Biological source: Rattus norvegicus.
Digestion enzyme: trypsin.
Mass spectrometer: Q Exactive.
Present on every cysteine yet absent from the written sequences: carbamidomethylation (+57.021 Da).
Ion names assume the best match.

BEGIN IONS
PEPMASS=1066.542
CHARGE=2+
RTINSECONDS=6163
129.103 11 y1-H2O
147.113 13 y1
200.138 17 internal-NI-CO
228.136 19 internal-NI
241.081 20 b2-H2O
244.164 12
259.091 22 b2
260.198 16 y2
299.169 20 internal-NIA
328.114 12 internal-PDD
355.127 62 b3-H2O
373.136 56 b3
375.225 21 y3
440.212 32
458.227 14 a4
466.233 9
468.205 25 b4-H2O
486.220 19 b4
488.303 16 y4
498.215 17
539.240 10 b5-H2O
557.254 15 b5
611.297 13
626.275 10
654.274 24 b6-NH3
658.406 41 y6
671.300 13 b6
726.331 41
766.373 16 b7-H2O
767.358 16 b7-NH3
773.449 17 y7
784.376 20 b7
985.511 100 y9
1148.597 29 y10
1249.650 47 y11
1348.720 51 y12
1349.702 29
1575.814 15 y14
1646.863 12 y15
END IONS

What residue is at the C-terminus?
It is lysine (K).

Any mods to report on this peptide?
No.

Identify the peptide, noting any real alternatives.
EENIANIVTYPDDGLIDLK
Match confidence: near certain

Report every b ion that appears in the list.
b2, b3, b4, b5, b6 and b7.

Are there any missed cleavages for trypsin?
Missed cleavages: none.

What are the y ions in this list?
y1, y2, y3, y4, y6, y7, y9, y10, y11, y12, y14 and y15.

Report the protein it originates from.
Sodium/potassium-transporting ATPase subunit beta-3 (Atp1b3, Q63377), residues 195 to 213; the same sequence is also encoded elsewhere (other genes: 1).